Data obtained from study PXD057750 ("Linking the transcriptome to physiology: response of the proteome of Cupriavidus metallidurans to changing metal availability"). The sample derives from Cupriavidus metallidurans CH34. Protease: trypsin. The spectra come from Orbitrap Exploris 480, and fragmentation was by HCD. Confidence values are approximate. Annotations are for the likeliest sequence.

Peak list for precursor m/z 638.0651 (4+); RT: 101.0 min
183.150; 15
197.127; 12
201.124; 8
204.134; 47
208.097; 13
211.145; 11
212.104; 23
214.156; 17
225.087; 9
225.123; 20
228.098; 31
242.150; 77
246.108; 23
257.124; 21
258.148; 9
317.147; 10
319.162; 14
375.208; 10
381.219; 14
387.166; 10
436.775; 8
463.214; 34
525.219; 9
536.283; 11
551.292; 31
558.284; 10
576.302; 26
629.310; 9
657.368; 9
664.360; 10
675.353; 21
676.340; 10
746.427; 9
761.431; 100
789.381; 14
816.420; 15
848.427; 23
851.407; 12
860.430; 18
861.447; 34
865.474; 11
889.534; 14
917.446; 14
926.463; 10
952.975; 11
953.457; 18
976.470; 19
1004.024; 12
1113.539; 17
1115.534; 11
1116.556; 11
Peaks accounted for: 204.134 y2, 319.162 y3, 463.214 y5, 576.302 y6, 861.447 y8, 976.470 y9, 1113.539 y10, 789.381 y14 2+, 860.430 y16 2+, 917.446 y17 2+, 952.975 y18 2+, 258.148 b3, 558.284 y6-H2O, 657.368 y7-H2O, 851.407 y16-H2O 2+, 228.098 internal-SSA-H2O, 246.108 internal-SSA, 257.124 internal-AAN, 317.147 internal-SSAA
Top candidate: GLSSAASAANAAIDHVHDWVLGSN(+0.98)GK - 90%
Modifications: deamidation on N24 | Formula: C109H169N33O38 | Calculated monoisotopic mass: 2548.2306 Da | Error: +0.3 ppm | Intensity explained: 39% | Cleavages seen: 12 of 25 | Organism: Cupriavidus metallidurans | Neutral mass: 2548.231 Da | Order not shown by the fragments: G1-S3, S4-A8, I13-V16, W19-V20, G22-S23, G25-K26